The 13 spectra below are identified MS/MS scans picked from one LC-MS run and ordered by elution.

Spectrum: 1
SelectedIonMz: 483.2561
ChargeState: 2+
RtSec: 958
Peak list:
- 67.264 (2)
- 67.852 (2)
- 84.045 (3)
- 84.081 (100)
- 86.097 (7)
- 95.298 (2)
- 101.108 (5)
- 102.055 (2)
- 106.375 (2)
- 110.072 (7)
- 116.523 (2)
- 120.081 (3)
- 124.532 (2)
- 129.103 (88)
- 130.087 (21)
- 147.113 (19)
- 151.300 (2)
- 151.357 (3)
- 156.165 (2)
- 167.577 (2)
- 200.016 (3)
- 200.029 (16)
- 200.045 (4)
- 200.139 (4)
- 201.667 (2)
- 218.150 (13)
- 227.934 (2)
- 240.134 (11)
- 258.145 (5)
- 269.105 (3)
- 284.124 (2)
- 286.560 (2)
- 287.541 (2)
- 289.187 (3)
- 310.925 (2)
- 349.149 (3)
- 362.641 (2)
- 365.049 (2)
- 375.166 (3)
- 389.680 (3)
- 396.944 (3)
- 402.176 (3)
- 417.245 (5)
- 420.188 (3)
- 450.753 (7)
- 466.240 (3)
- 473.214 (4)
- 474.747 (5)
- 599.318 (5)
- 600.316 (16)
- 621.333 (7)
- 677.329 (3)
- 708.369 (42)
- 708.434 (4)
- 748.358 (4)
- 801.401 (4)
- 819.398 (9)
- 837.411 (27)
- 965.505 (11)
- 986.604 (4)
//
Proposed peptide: KESGFGAAAK
Confidence in the match: 0.99
Mass error: -0.2 ppm
Neutral mass: 964.498 Da
Residues whose order the peaks leave open: G4-F5, G6-A7
Ions assigned: E-H2O immonium (84.045), K-NH3 immonium (84.081), a1+ (101.108), E immonium (102.055), F immonium (120.081), y1-H2O+ (129.103), y1-NH3+ (130.087), y1+ (147.113), y2-H2O+ (200.139), y2+ (218.150), b2-H2O+ (240.134), b2+ (258.145), y3+ (289.187), internal SGFG (349.149), y5+ (417.245), precursor-NH3++ (474.747), y7+ (621.333), b7+ (677.329), y8+ (708.369), b8+ (748.358), b9-H2O+ (801.401), b9+ (819.398), y9+ (837.411), precursor+ (965.505)

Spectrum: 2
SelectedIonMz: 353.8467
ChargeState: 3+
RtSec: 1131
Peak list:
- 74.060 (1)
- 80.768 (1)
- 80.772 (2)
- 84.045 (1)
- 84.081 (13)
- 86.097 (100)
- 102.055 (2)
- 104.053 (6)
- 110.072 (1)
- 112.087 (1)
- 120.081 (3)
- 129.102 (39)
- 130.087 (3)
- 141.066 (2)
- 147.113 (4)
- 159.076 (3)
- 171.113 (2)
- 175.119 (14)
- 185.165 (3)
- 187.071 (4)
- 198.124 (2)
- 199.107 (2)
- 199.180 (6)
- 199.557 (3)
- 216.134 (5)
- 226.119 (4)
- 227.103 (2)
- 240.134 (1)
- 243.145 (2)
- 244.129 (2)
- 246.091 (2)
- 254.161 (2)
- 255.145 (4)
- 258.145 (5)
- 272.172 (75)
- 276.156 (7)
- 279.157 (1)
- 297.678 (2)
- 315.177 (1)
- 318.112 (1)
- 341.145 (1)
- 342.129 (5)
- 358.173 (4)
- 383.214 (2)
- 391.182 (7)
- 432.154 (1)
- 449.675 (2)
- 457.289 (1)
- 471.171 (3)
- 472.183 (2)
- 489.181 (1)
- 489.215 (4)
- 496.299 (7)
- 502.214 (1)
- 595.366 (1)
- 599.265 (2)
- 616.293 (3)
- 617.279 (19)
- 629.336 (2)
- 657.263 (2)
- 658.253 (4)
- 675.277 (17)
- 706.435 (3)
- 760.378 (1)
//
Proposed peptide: IGEMNKDPR
Confidence in the match: 0.95
Mass error: +0.4 ppm
Neutral mass: 1058.518 Da
Residues whose order the peaks leave open: I1-G2, N5-D7
Ions assigned: E-H2O immonium (84.045), K-NH3 immonium (84.081), L/I immonium (86.097), E immonium (102.055), M immonium (104.053), R-NH3 immonium (112.087), internal GE-CO (159.076), b2+ (171.113), y1+ (175.119), internal GE (187.071), internal KD-CO (216.134), internal NK (243.145), internal KD (244.129), internal MN (246.091), y2-H2O+ (254.161), y2-NH3+ (255.145), y2+ (272.172), internal GEM (318.112), internal NKD (358.173), internal GEMN (432.154), internal MNKD (489.215), y5+ (629.336), y6+ (760.378)

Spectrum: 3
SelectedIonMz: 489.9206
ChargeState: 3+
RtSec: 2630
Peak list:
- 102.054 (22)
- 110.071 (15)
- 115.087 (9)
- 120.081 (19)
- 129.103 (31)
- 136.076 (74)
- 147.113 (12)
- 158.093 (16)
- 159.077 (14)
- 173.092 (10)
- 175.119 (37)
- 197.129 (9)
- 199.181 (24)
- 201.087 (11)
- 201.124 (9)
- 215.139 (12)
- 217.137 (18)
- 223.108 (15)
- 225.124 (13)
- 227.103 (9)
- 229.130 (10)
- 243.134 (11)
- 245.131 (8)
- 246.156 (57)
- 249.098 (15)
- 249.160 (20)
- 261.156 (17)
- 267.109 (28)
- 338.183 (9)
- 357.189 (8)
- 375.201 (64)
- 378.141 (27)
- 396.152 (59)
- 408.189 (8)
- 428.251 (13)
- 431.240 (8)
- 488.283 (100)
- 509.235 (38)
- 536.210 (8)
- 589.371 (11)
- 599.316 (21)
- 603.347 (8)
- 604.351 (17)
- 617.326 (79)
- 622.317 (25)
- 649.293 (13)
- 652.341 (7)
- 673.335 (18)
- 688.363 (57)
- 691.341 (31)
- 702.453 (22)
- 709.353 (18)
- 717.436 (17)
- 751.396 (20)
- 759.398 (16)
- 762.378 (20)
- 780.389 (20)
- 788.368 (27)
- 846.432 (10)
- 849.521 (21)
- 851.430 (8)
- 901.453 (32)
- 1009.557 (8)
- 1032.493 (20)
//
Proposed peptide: EHELLSAAELEAR
Confidence in the match: 0.99
Mass error: +2.3 ppm
Neutral mass: 1466.740 Da
Residues whose order the peaks leave open: E1-H2
Ions assigned: a1+ (102.054), H immonium (110.071), y1-NH3+ (158.093), internal SA (159.077), internal AE-CO (173.092), y1+ (175.119), internal AE (201.087), internal LS (201.124), internal EL-CO (215.139), internal EL-H2O (225.124), y2-NH3+ (229.130), internal EL (243.134), y2+ (246.156), b2-H2O+ (249.098), b2+ (267.109), y3-H2O+ (357.189), y3+ (375.201), b3-H2O+ (378.141), b3+ (396.152), y4+ (488.283), b4+ (509.235), y5-H2O+ (599.316), y5+ (617.326), b5+ (622.317), y6+ (688.363), b6-H2O+ (691.341), b6+ (709.353), y7+ (759.398), b7-H2O+ (762.378), b7+ (780.389), y8+ (846.432), b8+ (851.430)

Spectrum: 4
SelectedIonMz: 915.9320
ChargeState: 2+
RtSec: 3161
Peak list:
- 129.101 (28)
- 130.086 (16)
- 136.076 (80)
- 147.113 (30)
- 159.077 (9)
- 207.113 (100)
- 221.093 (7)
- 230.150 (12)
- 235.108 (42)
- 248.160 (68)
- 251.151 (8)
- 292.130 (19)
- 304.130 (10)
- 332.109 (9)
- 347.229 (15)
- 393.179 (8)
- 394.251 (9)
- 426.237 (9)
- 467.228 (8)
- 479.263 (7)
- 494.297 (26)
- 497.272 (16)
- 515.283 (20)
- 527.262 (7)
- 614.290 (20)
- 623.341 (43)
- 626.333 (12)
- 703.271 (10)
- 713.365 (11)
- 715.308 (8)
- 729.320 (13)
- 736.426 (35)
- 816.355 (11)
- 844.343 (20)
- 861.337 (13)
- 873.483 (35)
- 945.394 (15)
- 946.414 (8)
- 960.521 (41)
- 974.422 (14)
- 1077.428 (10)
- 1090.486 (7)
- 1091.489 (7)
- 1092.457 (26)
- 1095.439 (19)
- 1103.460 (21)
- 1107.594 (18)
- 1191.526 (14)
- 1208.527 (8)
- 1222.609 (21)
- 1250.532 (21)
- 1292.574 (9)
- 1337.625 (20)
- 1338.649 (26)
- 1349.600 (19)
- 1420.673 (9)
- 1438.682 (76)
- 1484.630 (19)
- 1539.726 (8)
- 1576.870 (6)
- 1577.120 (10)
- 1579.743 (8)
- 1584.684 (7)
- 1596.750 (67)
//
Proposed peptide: AYGTTDDFSHIEFVTK
Confidence in the match: 0.99
Mass error: +1.2 ppm
Neutral mass: 1829.849 Da
Residues whose order the peaks leave open: A1-Y2
Ions assigned: y1-H2O+ (129.101), y1-NH3+ (130.086), Y immonium (136.076), y1+ (147.113), internal GT (159.077), a2+ (207.113), internal YG (221.093), y2-H2O+ (230.150), b2+ (235.108), y2+ (248.160), internal HI (251.151), b3+ (292.130), internal TDD (332.109), y3+ (347.229), b4+ (393.179), internal SHIE (467.228), y4+ (494.297), internal HIEF (527.262), y5+ (623.341), y6+ (736.426), y7+ (873.483), y8+ (960.521), b10-H2O+ (1077.428), b10+ (1095.439), y9+ (1107.594), b11+ (1208.527), y10+ (1222.609), y11+ (1337.625), y12-H2O+ (1420.673), y12+ (1438.682), b13+ (1484.630), y13+ (1539.726), y14-NH3+ (1579.743), y14+ (1596.750)

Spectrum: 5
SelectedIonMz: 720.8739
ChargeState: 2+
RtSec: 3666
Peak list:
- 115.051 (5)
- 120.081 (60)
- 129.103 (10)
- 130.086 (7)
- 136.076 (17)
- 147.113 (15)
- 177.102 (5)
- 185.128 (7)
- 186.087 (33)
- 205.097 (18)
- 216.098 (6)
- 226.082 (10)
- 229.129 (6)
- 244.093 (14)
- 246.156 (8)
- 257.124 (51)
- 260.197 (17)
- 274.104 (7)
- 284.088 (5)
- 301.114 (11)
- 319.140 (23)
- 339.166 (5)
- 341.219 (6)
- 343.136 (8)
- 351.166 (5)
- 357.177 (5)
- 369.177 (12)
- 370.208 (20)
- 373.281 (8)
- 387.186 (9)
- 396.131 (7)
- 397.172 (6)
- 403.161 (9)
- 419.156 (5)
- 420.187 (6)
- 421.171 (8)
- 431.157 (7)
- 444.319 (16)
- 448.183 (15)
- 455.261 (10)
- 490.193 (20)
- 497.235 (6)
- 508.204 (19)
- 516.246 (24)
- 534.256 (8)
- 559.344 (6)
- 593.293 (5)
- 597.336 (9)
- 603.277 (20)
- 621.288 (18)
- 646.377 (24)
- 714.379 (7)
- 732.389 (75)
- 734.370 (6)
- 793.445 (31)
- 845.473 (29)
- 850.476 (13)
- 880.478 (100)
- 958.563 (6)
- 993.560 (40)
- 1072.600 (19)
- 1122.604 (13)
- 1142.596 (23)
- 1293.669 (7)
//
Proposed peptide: FGNELSFSDAIIK
Confidence in the match: 0.99
Mass error: +2.5 ppm
Neutral mass: 1439.733 Da
Residues whose order the peaks leave open: none
Ions assigned: F immonium (120.081), y1-H2O+ (129.103), y1-NH3+ (130.086), y1+ (147.113), a2+ (177.102), internal AI (185.128), b2+ (205.097), internal NE-CO (216.098), internal NE-H2O (226.082), internal NE (244.093), y2+ (260.197), internal SDA (274.104), internal GNE (301.114), b3+ (319.140), internal NEL-H2O (339.166), internal NEL (357.177), y3+ (373.281), internal SDAI (387.186), a4+ (420.187), internal FSDA (421.171), b4-NH3+ (431.157), y4+ (444.319), b4+ (448.183), y5+ (559.344), y6+ (646.377), y7+ (793.445), y8+ (880.478), y9+ (993.560), y10+ (1122.604), y12+ (1293.669)

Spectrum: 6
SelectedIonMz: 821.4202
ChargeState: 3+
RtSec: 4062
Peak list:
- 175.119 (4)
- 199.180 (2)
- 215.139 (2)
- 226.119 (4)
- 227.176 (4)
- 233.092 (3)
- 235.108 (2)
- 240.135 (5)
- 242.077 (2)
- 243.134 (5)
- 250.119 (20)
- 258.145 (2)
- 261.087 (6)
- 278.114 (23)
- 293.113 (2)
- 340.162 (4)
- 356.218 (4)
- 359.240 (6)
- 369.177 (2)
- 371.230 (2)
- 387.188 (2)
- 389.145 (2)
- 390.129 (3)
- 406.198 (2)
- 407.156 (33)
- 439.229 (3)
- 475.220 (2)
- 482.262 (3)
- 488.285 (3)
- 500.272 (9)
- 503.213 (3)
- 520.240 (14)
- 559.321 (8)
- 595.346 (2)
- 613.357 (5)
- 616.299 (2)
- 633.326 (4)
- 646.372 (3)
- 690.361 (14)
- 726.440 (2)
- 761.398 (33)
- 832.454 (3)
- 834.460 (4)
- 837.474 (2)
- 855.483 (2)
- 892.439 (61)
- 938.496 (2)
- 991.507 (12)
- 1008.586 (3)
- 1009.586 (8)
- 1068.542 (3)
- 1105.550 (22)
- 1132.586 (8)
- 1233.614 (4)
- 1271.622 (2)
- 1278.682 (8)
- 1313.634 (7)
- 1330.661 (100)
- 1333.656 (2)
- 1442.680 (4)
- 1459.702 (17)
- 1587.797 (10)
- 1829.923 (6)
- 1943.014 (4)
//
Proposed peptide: NYELILEKEPQNVMAMAELAR
Confidence in the match: 0.99
Mass error: +1.7 ppm
Neutral mass: 2461.239 Da
Residues whose order the peaks leave open: N1-Y2, L6-E7, L19-A20
Ions assigned: y1+ (175.119), internal LI-CO (199.180), internal EL-CO (215.139), internal PQ (226.119), internal LI (227.176), internal EK-H2O (240.135), internal EL (243.134), a2+ (250.119), internal EK (258.145), b2-NH3+ (261.087), b2+ (278.114), internal YE (293.113), internal PQN (340.162), internal ELI (356.218), y3+ (359.240), internal EKE-H2O (369.177), internal LEK (371.230), internal EKE (387.188), b3-H2O+ (389.145), b3-NH3+ (390.129), internal YEL (406.198), b3+ (407.156), internal PQNV (439.229), y4+ (488.285), internal LEKE (500.272), b4-NH3+ (503.213), b4+ (520.240), y5+ (559.321), b5-NH3+ (616.299), b5+ (633.326), y6+ (690.361), y7+ (761.398), y8+ (892.439), y9+ (991.507), y10+ (1105.550), b9+ (1132.586), y11+ (1233.614), y12-NH3+ (1313.634), y12+ (1330.661), y13-NH3+ (1442.680), y13+ (1459.702), y14+ (1587.797), y16+ (1829.923), y17+ (1943.014)

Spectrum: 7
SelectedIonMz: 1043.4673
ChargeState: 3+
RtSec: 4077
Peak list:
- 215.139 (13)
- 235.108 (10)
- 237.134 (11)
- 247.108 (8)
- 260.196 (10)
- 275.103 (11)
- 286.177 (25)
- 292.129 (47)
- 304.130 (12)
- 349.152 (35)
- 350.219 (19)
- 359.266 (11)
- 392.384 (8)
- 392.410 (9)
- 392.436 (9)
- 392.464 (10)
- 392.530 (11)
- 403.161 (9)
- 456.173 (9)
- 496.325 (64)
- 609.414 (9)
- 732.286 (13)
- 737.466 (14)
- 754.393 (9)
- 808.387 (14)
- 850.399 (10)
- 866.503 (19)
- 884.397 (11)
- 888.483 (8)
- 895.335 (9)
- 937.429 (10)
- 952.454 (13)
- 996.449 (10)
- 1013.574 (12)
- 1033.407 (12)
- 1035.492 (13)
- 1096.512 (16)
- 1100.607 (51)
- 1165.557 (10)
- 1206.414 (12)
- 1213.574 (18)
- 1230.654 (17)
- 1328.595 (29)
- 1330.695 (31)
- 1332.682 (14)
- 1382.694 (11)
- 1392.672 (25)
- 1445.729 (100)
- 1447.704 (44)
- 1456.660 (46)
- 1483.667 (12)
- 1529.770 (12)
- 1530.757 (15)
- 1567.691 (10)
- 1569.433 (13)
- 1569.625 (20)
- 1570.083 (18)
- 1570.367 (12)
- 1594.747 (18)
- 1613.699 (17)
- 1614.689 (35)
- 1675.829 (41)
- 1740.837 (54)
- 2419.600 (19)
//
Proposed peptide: GQYQYDDGESFVFM[Oxidation]DTESFEQIHVLK
Confidence in the match: 0.90
Mass error: +1.4 ppm
Neutral mass: 3127.380 Da
Residues whose order the peaks leave open: G1-Y3, Q4-M14, T16-E17, L25-K26
Ions assigned: y2+ (260.196), b3+ (349.152), internal IHV (350.219), y3+ (359.266), y4+ (496.325), y5+ (609.414), y6+ (737.466), y7+ (866.503), y8+ (1013.574), y9+ (1100.607), y11+ (1330.695), y12+ (1445.729), y14-CH4SO+ (1675.829)

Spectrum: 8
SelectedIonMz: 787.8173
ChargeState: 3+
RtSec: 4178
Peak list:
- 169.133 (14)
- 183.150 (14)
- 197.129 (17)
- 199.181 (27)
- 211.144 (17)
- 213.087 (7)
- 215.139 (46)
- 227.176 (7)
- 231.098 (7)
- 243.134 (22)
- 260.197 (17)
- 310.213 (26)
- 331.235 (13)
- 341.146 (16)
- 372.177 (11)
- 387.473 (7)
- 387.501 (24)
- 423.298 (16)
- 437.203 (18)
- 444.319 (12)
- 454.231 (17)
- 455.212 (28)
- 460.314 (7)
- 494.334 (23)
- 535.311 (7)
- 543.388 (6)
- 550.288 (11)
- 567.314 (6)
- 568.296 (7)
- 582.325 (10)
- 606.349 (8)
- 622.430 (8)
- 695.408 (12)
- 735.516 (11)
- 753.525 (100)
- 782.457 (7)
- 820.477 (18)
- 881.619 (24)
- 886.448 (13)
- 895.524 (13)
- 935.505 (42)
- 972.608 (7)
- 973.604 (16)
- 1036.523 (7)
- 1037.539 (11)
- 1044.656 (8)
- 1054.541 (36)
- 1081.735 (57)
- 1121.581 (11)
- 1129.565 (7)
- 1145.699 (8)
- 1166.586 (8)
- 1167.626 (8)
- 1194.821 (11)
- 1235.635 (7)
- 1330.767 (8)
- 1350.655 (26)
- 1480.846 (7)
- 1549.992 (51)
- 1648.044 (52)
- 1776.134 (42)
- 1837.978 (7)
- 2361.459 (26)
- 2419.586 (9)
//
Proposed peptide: ELETIKPQDLISIKPIVIALK
Confidence in the match: 0.99
Mass error: +0.3 ppm
Neutral mass: 2360.430 Da
Residues whose order the peaks leave open: E1-L2, T4-I5, P7-D9, S12-I13, P15-I16, L20-K21
Ions assigned: internal PI-CO (183.150), internal LI-CO (199.181), internal PI (211.144), internal ET-H2O (213.087), a2+ (215.139), internal LI (227.176), internal ET (231.098), b2+ (243.134), y2+ (260.197), internal PIV (310.213), y3+ (331.235), internal PQD (341.146), b3+ (372.177), internal PIVI (423.298), y4+ (444.319), internal PQDL (454.231), b4-H2O+ (455.212), internal PIVIA (494.334), y5+ (543.388), internal PQDLI (567.314), b5-H2O+ (568.296), y7+ (753.525), y8+ (881.619), b9-H2O+ (1036.523), b9+ (1054.541), y10+ (1081.735), b10+ (1167.626), y11+ (1194.821), y15+ (1648.044), y16+ (1776.134)

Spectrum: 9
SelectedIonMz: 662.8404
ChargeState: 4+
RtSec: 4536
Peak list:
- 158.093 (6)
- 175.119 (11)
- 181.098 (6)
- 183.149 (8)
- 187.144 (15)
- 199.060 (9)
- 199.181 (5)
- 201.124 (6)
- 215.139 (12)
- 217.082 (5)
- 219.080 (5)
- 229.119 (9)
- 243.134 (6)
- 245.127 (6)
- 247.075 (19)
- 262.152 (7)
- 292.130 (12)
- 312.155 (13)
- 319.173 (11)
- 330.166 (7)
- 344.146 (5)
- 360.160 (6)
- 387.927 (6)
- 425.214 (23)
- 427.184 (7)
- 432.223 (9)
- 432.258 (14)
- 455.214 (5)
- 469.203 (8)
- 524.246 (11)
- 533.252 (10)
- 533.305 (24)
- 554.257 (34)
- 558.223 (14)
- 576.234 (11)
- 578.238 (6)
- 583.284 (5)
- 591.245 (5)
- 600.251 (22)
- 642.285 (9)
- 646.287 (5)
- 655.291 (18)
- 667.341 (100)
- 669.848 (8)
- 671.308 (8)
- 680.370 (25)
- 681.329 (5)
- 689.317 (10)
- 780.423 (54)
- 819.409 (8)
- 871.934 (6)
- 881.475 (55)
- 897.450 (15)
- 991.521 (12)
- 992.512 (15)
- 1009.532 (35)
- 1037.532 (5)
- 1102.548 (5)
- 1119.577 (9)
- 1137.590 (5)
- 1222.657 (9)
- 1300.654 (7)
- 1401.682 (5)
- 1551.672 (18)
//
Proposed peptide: DPVRDDAKPFLM[Oxidation]PIEDIFTISGR
Confidence in the match: 0.90
Mass error: +0.3 ppm
Neutral mass: 2647.332 Da
Residues whose order the peaks leave open: D1-V3, R4-D5, D6-K8, P9-M12, P13-I14, E15-I17, S21-G22
Ions assigned: y1-NH3+ (158.093), y1+ (175.119), b3+ (312.155), y3+ (319.173), y4+ (432.258), y5+ (533.305), b5+ (583.284), y6+ (680.370), y14-NH3++ (819.409), b8+ (897.450), y9+ (1037.532), b12+ (1401.682)
Probable second peptide in the scan: MDIDTIYQQTILEYSR, 3+, precursor 663.66. Ions: b2+ (247.075), y2+ (262.152), b3+ (360.160), y3+ (425.214), y4+ (554.257), b5+ (576.234), y5+ (667.341), b6+ (689.317), y6+ (780.423), y7+ (881.475), y8+ (1009.532), y9+ (1137.590), y10+ (1300.654)

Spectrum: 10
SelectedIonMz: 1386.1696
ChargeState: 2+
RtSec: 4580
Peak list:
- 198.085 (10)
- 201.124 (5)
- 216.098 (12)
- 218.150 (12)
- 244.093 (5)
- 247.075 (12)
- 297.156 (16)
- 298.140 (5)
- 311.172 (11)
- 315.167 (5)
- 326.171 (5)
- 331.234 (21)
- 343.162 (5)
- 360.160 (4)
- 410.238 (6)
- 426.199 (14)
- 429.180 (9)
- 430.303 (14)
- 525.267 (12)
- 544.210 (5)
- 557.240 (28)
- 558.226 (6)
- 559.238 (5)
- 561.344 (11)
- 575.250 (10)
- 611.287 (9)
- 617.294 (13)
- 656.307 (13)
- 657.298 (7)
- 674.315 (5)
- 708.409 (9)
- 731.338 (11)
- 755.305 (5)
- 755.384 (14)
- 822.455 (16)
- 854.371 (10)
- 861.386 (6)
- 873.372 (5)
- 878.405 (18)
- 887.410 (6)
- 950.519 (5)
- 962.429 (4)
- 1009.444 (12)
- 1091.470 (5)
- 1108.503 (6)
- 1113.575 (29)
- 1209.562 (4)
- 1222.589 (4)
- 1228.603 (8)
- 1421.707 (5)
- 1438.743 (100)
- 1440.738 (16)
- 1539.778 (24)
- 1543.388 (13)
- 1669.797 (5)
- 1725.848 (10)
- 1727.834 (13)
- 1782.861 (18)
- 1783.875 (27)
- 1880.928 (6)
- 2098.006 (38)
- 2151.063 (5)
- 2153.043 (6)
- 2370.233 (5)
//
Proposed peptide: MDINTVSEVNETPLDYQNFMVLAK
Confidence in the match: 0.99
Mass error: +1.9 ppm
Neutral mass: 2770.325 Da
Residues whose order the peaks leave open: M1-D2, N4-T5, S7-V9, N10-E11, P13-L14, A23-K24
Ions assigned: internal NT-H2O (198.085), y2-NH3+ (201.124), internal NT (216.098), y2+ (218.150), internal NE (244.093), b2+ (247.075), internal NTV-H2O (297.156), internal NTV (315.167), internal PLD (326.171), y3+ (331.234), internal DIN (343.162), b3+ (360.160), y4+ (430.303), b5-H2O+ (557.240), b5-NH3+ (558.226), y5+ (561.344), b5+ (575.250), internal PLDYQ (617.294), b6-H2O+ (656.307), b6-NH3+ (657.298), b6+ (674.315), y6+ (708.409), internal PLDYQN (731.338), y7+ (822.455), b8-NH3+ (873.372), y8+ (950.519), y9+ (1113.575), y10+ (1228.603), y12-NH3+ (1421.707), y12+ (1438.743), y13+ (1539.778), y15+ (1782.861), y15+ 13C (1783.875), y18+ (2098.006)

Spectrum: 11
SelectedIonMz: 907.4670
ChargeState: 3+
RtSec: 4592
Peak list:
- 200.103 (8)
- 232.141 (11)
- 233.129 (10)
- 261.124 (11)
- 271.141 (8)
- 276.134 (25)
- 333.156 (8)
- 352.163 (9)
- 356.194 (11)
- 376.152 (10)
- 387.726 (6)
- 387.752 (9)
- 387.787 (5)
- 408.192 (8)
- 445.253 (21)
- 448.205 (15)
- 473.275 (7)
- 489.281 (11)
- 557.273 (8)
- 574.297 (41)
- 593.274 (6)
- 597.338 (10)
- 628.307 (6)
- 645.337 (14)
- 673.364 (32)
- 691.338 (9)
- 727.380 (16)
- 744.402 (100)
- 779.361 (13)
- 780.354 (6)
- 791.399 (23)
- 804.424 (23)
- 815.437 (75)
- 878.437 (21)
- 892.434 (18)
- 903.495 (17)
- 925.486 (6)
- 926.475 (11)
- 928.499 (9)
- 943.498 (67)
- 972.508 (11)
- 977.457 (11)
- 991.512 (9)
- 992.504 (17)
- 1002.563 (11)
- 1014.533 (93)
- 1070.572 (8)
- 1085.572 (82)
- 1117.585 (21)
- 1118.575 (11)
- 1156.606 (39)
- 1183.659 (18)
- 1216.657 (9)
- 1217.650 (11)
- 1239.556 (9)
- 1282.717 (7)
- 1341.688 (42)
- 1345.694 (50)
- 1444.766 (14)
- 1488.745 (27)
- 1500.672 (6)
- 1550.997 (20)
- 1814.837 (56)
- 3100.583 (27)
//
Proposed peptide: FQLNAAVIDPYFGQAAAQAAVENVGR
Confidence in the match: 0.99
Mass error: +2.7 ppm
Neutral mass: 2719.379 Da
Residues whose order the peaks leave open: F1-Q2, L3-A5, I8-D9, P10-Y11, G13-Q14, V21-E22, N23-V24, G25-R26
Ions assigned: internal QA (200.103), y2+ (232.141), internal PY-CO (233.129), internal PY (261.124), internal QAA (271.141), b2+ (276.134), internal FGQ (333.156), internal QLN (356.194), internal DPY (376.152), internal PYF (408.192), y4+ (445.253), b5-NH3+ (557.273), b5+ (574.297), internal PYFGQ (593.274), b6-NH3+ (628.307), b6+ (645.337), y6+ (673.364), b7-NH3+ (727.380), b7+ (744.402), y8+ (815.437), y9-H2O+ (925.486), y9-NH3+ (926.475), y9+ (943.498), b9+ (972.508), y10+ (1014.533), y11+ (1085.572), y12+ (1156.606), y14+ (1341.688), y15+ (1488.745)

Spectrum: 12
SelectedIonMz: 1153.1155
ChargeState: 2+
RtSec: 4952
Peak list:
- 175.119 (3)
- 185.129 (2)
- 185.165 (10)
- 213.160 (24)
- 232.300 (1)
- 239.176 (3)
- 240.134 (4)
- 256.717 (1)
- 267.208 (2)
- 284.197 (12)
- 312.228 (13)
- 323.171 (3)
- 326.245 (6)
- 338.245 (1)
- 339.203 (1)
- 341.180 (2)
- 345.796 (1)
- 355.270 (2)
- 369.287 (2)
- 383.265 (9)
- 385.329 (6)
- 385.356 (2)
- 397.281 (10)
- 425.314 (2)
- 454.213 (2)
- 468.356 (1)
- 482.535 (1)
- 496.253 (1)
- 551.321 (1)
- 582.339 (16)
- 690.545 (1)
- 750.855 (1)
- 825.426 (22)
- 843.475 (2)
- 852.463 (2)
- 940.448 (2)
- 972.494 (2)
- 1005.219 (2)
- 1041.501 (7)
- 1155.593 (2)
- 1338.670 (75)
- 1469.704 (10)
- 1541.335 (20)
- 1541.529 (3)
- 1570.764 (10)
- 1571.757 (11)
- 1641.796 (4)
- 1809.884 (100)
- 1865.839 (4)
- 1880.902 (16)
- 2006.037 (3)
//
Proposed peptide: VLVIAPAATMPSITDAGDFIFR
Confidence in the match: 0.99
Mass error: -1.0 ppm
Neutral mass: 2304.216 Da
Residues whose order the peaks leave open: V1-L2, P6-A7, P11-I13, A16-D18, F19-F21
Ions assigned: y1+ (175.119), internal IA (185.129), a2+ (185.165), b2+ (213.160), internal APA (240.134), internal VIA (284.197), b3+ (312.228), internal LVI (326.245), internal PAAT (341.180), internal LVIA (397.281), b4+ (425.314), y4+ (582.339), y7+ (825.426), y8+ (940.448), y9+ (1041.501), y12+ (1338.670), y13+ (1469.704), y14+ (1570.764), y14+ 13C (1571.757), y15+ (1641.796), y17+ (1809.884)

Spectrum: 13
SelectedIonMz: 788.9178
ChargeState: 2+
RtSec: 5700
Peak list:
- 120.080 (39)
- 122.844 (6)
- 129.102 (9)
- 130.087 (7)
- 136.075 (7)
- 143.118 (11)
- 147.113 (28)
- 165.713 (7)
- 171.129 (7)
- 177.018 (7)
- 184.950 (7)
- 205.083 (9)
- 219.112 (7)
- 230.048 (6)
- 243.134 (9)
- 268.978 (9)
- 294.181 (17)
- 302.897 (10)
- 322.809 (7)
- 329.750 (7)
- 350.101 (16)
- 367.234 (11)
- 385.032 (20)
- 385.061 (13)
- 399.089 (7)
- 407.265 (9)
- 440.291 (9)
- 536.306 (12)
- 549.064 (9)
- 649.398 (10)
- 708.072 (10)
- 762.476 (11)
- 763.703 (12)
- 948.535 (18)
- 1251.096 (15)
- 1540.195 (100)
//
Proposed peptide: [Gln->pyro-Glu]-QLGLSM[Oxidation]DALLEIFK
Confidence in the match: 0.99
Mass error: -0.5 ppm
Neutral mass: 1575.821 Da
Residues whose order the peaks leave open: Q1-M6, D7-A8
Ions assigned: F immonium (120.080), y1-H2O+ (129.102), y1-NH3+ (130.087), y1+ (147.113), y2+ (294.181), internal SM[Oxidation]D (350.101), y3+ (407.265), y4+ (536.306), y5+ (649.398), y6+ (762.476), y8+ (948.535)

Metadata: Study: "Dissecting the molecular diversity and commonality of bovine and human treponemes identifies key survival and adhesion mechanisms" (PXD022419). Sample details: organism: Treponema phagedenis; material: cell pellet. Peptides were produced with trypsin as the protease. Data were collected on Q Exactive.